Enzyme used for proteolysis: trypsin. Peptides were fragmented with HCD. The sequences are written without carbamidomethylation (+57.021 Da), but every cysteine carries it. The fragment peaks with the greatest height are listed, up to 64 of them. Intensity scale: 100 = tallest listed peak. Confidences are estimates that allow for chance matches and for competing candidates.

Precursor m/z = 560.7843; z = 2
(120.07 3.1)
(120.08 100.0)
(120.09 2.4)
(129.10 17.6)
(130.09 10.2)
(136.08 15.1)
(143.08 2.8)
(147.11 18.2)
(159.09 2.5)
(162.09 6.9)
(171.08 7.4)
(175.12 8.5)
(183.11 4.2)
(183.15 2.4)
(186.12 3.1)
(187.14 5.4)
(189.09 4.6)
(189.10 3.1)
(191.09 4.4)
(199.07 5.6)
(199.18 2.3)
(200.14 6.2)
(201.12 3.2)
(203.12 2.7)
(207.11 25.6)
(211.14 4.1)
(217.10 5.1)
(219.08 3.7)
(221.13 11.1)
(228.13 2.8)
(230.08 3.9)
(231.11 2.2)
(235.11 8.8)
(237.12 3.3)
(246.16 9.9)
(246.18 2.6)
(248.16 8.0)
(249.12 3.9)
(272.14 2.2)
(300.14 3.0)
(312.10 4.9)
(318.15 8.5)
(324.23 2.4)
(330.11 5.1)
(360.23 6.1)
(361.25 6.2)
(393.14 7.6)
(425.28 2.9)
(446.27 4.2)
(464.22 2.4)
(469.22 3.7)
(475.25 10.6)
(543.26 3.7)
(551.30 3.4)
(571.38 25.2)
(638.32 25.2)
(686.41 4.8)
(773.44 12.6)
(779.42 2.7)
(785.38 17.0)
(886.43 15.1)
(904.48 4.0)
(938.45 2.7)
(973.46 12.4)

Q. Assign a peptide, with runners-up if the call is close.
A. ESMSDPLLTK
How sure: 0.99

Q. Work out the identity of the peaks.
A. 571.38 [y5], 147.11 [y1], 129.10 [y1-H2O], 773.44 [y7], 130.09 [y1-NH3], 248.16 [y2], 361.25 [y3], 199.07 [b2-H2O], 330.11 [b3-H2O], 686.41 [y6], 189.09 [a2], 904.48 [y8]
Likely interfering peptide: FSTFYDNVK (2+, m/z 560.77): 235.11 [b2], 246.18 [y2], 360.23 [y3], 475.25 [y4], 638.32 [y5], 785.38 [y6], 886.43 [y7], 973.46 [y8]